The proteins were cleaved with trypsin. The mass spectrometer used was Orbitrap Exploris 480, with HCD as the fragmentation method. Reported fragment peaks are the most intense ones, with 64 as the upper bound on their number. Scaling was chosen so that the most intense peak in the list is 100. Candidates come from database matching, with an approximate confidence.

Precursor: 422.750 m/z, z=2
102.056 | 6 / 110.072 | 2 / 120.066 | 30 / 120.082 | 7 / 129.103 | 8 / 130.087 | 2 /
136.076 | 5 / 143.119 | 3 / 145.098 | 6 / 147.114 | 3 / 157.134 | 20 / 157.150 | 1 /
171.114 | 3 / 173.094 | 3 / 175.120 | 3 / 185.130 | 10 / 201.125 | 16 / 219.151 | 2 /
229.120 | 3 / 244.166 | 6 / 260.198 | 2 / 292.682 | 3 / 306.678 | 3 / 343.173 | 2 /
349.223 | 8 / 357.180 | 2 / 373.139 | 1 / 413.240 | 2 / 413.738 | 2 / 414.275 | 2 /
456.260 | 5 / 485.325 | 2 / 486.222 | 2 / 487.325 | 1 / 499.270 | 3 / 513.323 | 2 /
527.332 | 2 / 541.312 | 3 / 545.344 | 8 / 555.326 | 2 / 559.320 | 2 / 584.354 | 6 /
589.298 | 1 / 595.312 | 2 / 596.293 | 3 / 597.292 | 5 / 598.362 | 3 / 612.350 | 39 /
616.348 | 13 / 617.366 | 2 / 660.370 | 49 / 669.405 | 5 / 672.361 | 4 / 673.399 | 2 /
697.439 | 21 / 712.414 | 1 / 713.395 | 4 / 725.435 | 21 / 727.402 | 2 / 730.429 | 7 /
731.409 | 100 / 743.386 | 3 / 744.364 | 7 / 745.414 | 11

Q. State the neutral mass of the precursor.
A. Taking the proton mass 1.00728 off the m/z and then multiplying by 2 gives 843.485 Da.

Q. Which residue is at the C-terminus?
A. Threonine, i.e. T.

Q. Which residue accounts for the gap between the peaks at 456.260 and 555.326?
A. Measured gap 99.066 versus residue mass 99.068: a match to valine (V).

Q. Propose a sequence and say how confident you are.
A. IADRVGIT
Estimated probability: 0.99

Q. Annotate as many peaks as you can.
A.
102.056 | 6 y1-H2O / 110.072 | 2 ? / 120.066 | 30 y1 / 120.082 | 7 ? / 129.103 | 8 ? / 130.087 | 2 ? /
136.076 | 5 ? / 143.119 | 3 int(GI-CO) / 145.098 | 6 ? / 147.114 | 3 ? / 157.134 | 20 a2 / 157.150 | 1 ? /
171.114 | 3 int(GI) / 173.094 | 3 ? / 175.120 | 3 ? / 185.130 | 10 b2 / 201.125 | 16 ? / 219.151 | 2 ? /
229.120 | 3 ? / 244.166 | 6 ? / 260.198 | 2 ? / 292.682 | 3 ? / 306.678 | 3 b6²⁺ / 343.173 | 2 int(ADR) /
349.223 | 8 ? / 357.180 | 2 ? / 373.139 | 1 ? / 413.240 | 2 ? / 413.738 | 2 ? / 414.275 | 2 ? /
456.260 | 5 b4 / 485.325 | 2 ? / 486.222 | 2 ? / 487.325 | 1 ? / 499.270 | 3 ? / 513.323 | 2 ? /
527.332 | 2 y5-H2O / 541.312 | 3 ? / 545.344 | 8 y5 / 555.326 | 2 b5 / 559.320 | 2 ? / 584.354 | 6 a6 /
589.298 | 1 ? / 595.312 | 2 ? / 596.293 | 3 ? / 597.292 | 5 ? / 598.362 | 3 ? / 612.350 | 39 b6 /
616.348 | 13 ? / 617.366 | 2 ? / 660.370 | 49 y6 / 669.405 | 5 ? / 672.361 | 4 ? / 673.399 | 2 ? /
697.439 | 21 a7 / 712.414 | 1 ? / 713.395 | 4 y7-H2O / 725.435 | 21 b7 / 727.402 | 2 ? / 730.429 | 7 ? /
731.409 | 100 y7 / 743.386 | 3 ? / 744.364 | 7 ? / 745.414 | 11 ?

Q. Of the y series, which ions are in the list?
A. y1, y5, y6 and y7.

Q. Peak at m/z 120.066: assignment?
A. Peak m/z 120.066 -> y1: the last residue (T), charge 1+.

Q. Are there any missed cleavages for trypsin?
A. After R4; 1 in total.